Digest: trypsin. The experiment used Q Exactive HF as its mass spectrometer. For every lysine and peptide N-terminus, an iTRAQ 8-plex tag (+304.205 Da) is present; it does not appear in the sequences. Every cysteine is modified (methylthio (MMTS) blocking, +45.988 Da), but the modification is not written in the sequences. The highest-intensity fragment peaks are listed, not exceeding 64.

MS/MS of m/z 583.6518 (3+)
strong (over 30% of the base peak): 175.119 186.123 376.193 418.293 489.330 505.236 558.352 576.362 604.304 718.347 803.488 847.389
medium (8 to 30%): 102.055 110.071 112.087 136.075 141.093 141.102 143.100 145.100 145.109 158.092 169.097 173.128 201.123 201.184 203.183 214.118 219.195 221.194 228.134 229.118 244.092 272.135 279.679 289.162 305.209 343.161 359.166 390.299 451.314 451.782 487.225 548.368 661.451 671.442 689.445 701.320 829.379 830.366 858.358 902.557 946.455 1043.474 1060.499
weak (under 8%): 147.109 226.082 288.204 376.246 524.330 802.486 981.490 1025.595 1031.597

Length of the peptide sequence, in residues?
Residues: 13.

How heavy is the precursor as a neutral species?
Evaluating 3 × (m/z − 1.00728) gives 1747.934 Da.

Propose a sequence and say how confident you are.
1. LASINVENVESNR 99%

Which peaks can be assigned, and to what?
803.488 b_5 | 576.362 b_3 | 718.347 y_6 | 418.293 b_1 | 847.389 y_7 | 558.352 b_3-H2O | 505.236 y_4 | 489.330 b_2 | 376.193 y_3 | 175.119 y_1 | 604.304 y_5 | 186.123 internal-NV-CO | 689.445 b_4 | 1060.499 y_9 | 946.455 y_8 | 701.320 y_6-NH3 | 671.442 b_4-H2O | 305.209 tag ion | 830.366 y_7-NH3 | 214.118 internal-NV | 102.055 immonium E | 201.123 internal-SI | 829.379 y_7-H2O | 158.092 y_1-NH3 | 902.557 b_6 | 343.161 internal-NVE | 173.128 internal-SI-CO | 548.368 a_3 | 272.135 y_2-NH3 | 228.134 internal-IN | 487.225 y_4-H2O | 229.118 internal-VE | 112.087 immonium R-NH3 | 390.299 a_1 | 661.451 a_4 | 1043.474 y_9-NH3 | 244.092 internal-EN | 359.166 y_3-NH3 | 289.162 y_2 | 1031.597 b_7 | 226.082 internal-EN-H2O

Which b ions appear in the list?
b1, b2, b3, b4, b5, b6 and b7.

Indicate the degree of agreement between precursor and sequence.
The error is -2.0 ppm, given a calculated m/z of 583.6530.

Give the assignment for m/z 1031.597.
Identity of m/z 1031.597: b_7 - the first 7 residues (LASINVE), charge 1+.